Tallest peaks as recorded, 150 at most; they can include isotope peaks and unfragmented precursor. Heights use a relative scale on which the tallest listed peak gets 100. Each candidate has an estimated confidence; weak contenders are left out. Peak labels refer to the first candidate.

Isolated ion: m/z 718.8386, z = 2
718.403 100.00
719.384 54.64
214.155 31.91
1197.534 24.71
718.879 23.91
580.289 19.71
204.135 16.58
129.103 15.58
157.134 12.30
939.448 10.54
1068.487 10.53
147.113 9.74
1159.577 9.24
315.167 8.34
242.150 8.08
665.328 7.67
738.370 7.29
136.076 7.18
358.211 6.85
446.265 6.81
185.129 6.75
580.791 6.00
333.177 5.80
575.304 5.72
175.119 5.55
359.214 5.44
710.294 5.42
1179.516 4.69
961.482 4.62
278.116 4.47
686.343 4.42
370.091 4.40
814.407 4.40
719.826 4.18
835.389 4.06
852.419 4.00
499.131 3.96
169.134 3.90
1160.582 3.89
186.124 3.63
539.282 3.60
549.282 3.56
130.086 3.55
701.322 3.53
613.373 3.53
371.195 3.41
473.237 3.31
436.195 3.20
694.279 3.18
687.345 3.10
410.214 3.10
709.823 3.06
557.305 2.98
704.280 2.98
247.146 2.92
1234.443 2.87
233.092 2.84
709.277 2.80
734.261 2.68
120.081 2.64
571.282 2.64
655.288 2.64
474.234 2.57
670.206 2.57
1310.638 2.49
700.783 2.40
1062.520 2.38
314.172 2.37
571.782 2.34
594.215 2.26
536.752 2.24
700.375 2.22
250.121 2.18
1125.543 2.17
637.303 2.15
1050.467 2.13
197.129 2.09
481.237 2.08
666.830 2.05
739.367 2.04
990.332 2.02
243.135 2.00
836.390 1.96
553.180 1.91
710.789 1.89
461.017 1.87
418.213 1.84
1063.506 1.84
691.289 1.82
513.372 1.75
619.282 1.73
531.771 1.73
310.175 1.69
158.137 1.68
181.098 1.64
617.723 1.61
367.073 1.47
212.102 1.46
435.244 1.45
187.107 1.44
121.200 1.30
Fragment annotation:
y1: 175.119
y3: 436.195
y4: 549.282
y5: 686.343
y6: 814.407
y7: 961.482
y7^2: 481.237
y8: 1062.520
y8^2: 531.771
y9: 1159.577
y9^2: 580.289
y10^2: 637.303
b2: 278.116
y9-18^2: 571.282
a2: 250.121
parent-18^2: 709.823
int PTFQ: 474.234
Imm-F: 120.081
Imm-Y: 136.076
y9-18^2 M+1: 571.782
y9^2 M+1: 580.791
y5 M+1: 687.345
y9 M+1: 1160.582
Assignment: YNPTFQHITC[+57.0215]R (prob. 99%)
Mods: carbamidomethylation on C10
Theoretical neutral mass: 1435.6667 Da
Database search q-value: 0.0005
Observed mass: 1435.663 Da
Order taken from the database: T9-C10

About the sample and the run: Digestion was done with trypsin. Fragmentation: HCD; instrument: LTQ Orbitrap Elite.